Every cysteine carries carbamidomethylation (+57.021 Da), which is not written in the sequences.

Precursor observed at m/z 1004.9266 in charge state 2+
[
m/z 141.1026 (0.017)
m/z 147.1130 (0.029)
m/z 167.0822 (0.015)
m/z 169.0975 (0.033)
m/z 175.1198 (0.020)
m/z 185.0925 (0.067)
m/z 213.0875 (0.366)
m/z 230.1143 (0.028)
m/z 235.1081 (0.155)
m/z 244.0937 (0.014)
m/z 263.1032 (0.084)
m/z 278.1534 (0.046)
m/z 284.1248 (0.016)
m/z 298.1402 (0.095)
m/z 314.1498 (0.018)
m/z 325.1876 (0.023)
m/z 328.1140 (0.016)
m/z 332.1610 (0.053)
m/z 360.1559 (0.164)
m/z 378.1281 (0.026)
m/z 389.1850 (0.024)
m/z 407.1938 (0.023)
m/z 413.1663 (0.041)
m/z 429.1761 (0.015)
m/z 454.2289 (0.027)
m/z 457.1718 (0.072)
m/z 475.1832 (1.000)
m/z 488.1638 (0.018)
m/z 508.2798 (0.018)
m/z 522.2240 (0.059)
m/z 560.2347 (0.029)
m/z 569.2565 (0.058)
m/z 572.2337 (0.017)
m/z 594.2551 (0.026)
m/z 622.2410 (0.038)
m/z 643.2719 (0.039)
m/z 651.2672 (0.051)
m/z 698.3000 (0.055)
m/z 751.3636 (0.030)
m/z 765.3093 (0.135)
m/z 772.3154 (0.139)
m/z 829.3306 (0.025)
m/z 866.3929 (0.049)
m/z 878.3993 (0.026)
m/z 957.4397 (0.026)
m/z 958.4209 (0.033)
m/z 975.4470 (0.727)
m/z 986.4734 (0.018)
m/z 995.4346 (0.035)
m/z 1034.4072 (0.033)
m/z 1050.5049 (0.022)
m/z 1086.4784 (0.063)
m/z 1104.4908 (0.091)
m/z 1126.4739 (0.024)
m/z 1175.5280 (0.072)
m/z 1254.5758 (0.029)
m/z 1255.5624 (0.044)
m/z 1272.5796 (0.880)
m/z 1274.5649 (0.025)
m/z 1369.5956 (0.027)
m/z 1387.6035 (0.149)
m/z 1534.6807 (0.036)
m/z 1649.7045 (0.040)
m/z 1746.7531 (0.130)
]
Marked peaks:
475.1832  b4
1272.5796  y11
975.4470  y8
213.0875  internal PD
360.1559  b3
235.1081  a2
1387.6035  y12
765.3093  y6
1746.7531  y15
298.1402  internal PAE
1104.4908  y9
263.1032  b2
1175.5280  y10
457.1718  b4-18
185.0925  internal PD-28
1086.4784  y9-18
522.2240  y4
569.2565  internal PINED
698.3000  internal PINEDE
332.1610  a3
651.2672  y5
278.1534  y2
1255.5624  y11-17
413.1663  internal DPAE
1649.7045  y14
643.2719  internal PDFDPA
1534.6807  y13
958.4209  y8-17
1034.4072  b9
169.0975  internal PA
1254.5758  y11-18
147.1130  y1
454.2289  internal EPIN
1369.5956  y12-18
378.1281  internal DFD
878.3993  y7
957.4397  y8-18
389.1850  y3-18
325.1876  internal PIN
407.1938  y3
488.1638  internal NEDE
508.2798  internal PAEPI
141.1026  internal PA-28
572.2337  internal PDFDP
284.1248  internal DPA
244.0937  internal NE
First choice: DFPDFDPAEPINEDEMK
Posterior probability: 99%
Not ruled out: nothing close
Molecular formula: C88H125N19O33S | Calculated mass: 2007.8408 Da | Error: -1.1 ppm | Intensity explained: 90% | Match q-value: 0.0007 | Organism: Sordaria macrospora | Observed mass: 2007.839 Da

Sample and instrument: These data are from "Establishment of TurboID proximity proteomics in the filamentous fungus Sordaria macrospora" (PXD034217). Organism(s): Sordaria macrospora. Mycelium ground in liquid nitrogen, lysed, SDS-denatured; biotinylated proteins enriched on Strep-Tactin Sepharose, short SDS-PAGE, in-gel trypsin digest, C18 StageTips; nanoLC C18 50 cm, Q Exactive HF, HCD, label-free quantification (MaxQuant). Sample details: material: mycelium; medium: Sordaria Westergaard's medium with 50 nM biotin and 40 mg/L arginine; time: 4 days growth; treatment: biotin boost 10 µM, 30 min; extract: biotin affinity purification (Strep-Tactin). Proteolytic enzyme: trypsin. Instrument: Q Exactive HF. Where isotope peaks gave a fragment's charge, it was converted to its singly charged m/z.